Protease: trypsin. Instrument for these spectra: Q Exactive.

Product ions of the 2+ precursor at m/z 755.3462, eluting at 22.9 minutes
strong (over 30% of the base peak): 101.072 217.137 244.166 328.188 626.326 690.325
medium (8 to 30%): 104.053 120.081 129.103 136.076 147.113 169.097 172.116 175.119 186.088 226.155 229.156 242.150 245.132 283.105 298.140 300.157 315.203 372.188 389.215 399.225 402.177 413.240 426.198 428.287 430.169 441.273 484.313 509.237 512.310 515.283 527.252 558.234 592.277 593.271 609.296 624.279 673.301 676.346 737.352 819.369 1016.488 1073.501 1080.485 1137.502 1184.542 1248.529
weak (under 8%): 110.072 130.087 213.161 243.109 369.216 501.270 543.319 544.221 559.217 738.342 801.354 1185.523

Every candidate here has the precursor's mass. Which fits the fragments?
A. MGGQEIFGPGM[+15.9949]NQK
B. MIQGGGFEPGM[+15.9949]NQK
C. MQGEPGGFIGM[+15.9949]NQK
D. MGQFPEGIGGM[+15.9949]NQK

MIQGGGFEPGM[+15.9949]NQK, option B.

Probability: 99%
Matched peaks: 101.072 Q immonium | 104.053 M immonium | 120.081 F immonium | 129.103 y1-H2O | 130.087 y1-NH3 | 147.113 y1 | 217.137 a2 | 243.109 QGG internal | 245.132 b2 | 372.188 y3-NH3 | 389.215 y3 | 544.221 PGM[+15.9949]NQ internal | 593.271 y5 | 624.279 y12-H2O^2 | 626.326 y6-CH4SO | 690.325 y6 | 801.354 y7-H2O | 819.369 y7 | 1016.488 y10-CH4SO | 1073.501 y11-CH4SO | 1080.485 y10 | 1137.502 y11 | 1248.529 y12-NH3